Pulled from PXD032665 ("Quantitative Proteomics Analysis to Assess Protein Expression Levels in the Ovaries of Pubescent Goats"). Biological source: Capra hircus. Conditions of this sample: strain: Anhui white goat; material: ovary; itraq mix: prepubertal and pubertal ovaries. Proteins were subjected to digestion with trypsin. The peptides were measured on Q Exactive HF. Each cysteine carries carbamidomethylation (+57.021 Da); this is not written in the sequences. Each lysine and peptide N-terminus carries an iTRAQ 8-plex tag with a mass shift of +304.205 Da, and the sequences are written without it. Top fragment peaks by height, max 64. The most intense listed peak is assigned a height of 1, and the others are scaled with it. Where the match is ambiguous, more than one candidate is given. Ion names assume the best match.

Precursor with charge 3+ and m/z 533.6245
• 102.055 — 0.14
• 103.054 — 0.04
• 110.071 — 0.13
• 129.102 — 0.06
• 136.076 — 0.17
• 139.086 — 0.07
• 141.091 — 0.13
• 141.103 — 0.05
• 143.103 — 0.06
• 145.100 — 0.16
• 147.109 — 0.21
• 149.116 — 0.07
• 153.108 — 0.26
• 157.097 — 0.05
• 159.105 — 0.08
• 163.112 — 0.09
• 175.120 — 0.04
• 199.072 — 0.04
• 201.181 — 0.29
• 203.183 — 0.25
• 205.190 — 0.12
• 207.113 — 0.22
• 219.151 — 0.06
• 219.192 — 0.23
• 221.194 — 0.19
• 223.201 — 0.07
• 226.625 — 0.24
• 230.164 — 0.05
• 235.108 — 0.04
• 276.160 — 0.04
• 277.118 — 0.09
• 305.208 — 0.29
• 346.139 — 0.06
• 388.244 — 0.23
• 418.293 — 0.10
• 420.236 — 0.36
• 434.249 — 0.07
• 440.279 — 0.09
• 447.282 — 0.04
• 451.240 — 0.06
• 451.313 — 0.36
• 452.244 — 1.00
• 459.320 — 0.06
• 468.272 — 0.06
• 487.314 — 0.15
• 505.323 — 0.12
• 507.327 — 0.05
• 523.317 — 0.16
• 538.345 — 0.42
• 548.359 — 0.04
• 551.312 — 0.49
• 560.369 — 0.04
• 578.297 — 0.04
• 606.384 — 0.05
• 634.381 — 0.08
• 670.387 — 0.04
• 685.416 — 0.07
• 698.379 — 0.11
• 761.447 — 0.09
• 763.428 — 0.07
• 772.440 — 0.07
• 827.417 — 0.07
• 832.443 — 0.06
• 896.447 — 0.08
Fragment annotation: 451.313 (y1+ +K) | 538.345 (y2+ +S) | 685.416 (y3+ +F) | 772.440 (y4+ +S) | 451.240 (y5++ +E) | 452.244 (b1+ +M[Oxidation]) | 551.312 (b2+ +V) | 698.379 (b3+ +F) | 827.417 (b4+ +E) | 487.314 (b2-CH4SO+) | 634.381 (b3-CH4SO+) | 896.447 (b5-H2O+) | 523.317 (a2+) | 670.387 (a3+) | 102.055 (imm(E)) | 305.208 (cleaved tag)
Match: M[Oxidation]VFESFSK, probability 0.99
Mods: oxidation on M1
Formula: C59[13C]14H115N15[15N]2O20S
Calculated mass: 1597.8635 Da
Precursor mass error: -7.4 ppm
Bond coverage: 7 of 7
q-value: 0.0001
Precursor neutral mass: 1597.852 Da